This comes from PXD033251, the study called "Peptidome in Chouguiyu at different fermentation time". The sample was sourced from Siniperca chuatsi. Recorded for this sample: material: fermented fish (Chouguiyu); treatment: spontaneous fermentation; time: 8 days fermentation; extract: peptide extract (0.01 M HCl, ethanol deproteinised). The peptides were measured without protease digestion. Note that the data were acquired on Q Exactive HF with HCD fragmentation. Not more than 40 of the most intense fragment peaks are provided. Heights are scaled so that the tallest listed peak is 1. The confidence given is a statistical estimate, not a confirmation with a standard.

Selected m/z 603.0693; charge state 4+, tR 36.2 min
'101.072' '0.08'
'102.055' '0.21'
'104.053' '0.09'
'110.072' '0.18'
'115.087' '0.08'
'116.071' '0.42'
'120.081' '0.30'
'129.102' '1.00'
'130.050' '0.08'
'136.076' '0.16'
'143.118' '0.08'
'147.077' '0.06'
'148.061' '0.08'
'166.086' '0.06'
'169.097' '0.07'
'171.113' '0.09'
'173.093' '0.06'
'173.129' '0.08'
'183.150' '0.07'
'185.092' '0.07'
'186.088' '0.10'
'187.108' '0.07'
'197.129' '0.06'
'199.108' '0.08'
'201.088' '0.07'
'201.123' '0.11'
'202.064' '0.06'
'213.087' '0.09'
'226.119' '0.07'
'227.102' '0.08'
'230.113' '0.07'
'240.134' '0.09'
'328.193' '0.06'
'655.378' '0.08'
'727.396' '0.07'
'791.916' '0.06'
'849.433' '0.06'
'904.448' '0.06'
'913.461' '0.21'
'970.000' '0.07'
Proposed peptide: KKAEPTPGKMQGSLEDQIVAANP [90%]
Elemental formula: C103H173N29O35S | Matched intensity: 68% | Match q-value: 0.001 | Measured neutral mass: 2408.248 Da
Peaks accounted for: 129.102 b2(2+), 116.071 y1, 102.055 imm(E), 913.461 b17(2+), 201.123 int. SL, 186.088 int. QG, 213.087 y2-NH3, 104.053 imm(M), 171.113 int. VA, 101.072 imm(Q), 199.108 int. PT, 227.102 int. EP, 173.129 int. SL-CO, 655.378 b6, 143.118 int. VA-CO, 201.088 int. AE, 970.000 b18(2+), 230.113 y2, 727.396 b14(2+), 173.093 int. AE-CO, 328.193 b6(2+), 791.916 b15(2+), 849.433 b16(2+), 904.448 b17-H2O(2+)